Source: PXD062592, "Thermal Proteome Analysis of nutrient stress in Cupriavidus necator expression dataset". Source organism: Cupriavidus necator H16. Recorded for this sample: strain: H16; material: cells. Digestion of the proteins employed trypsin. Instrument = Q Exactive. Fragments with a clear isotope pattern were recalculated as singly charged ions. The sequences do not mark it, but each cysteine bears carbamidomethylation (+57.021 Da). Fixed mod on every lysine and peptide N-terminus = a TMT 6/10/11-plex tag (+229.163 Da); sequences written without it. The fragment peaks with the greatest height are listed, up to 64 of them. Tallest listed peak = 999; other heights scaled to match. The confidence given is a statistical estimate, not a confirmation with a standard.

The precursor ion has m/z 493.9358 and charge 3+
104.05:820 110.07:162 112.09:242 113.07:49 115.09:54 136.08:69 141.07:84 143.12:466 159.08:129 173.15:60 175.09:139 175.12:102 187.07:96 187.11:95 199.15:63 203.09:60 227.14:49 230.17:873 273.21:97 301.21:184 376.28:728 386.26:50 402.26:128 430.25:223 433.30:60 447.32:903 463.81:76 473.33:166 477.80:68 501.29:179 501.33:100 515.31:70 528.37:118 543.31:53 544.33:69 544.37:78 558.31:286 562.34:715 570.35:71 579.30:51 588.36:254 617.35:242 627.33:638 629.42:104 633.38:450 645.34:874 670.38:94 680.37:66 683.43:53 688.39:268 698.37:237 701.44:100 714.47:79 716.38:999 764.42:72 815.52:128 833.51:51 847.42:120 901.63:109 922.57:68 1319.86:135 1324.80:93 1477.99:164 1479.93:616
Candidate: AEAGSAMADAK
Conf.: very high, 99%
Formula: C56[13C]8H108N14[15N]2O21S | Calculated mass: 1478.7805 Da | Intensity explained: 68% | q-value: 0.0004 | Protein's organism: Cupriavidus necator | Observed mass: 1478.786 Da
Interpreted peaks:
104.05 820 imm M
110.07 162 unknown
112.09 242 unknown
113.07 49 unknown
115.09 54 unknown
136.08 69 unknown
141.07 84 int. SA-H2O
143.12 466 unknown
159.08 129 int. SA
173.15 60 unknown
175.09 139 int. AM-CO
175.12 102 unknown
187.07 96 int. AD
187.11 95 unknown
199.15 63 unknown
203.09 60 int. AM
227.14 49 unknown
230.17 873 tag ion
273.21 97 a1
301.21 184 b1
376.28 728 y1
386.26 50 unknown
402.26 128 a2
430.25 223 b2
433.30 60 unknown
447.32 903 y2
463.81 76 unknown
473.33 166 unknown
477.80 68 unknown
501.29 179 b3
501.33 100 unknown
515.31 70 unknown
528.37 118 unknown
543.31 53 unknown
544.33 69 y3-H2O
544.37 78 unknown
558.31 286 b4
562.34 715 y3
570.35 71 unknown
579.30 51 unknown
588.36 254 unknown
617.35 242 a5
627.33 638 b5-H2O
629.42 104 unknown
633.38 450 y4
645.34 874 b5
670.38 94 unknown
680.37 66 unknown
683.43 53 unknown
688.39 268 a6
698.37 237 b6-H2O
701.44 100 unknown
714.47 79 unknown
716.38 999 b6
764.42 72 y5
815.52 128 unknown
833.51 51 unknown
847.42 120 b7
901.63 109 unknown
922.57 68 unknown
1319.86 135 unknown
1324.80 93 unknown
1477.99 164 unknown
1479.93 616 unknown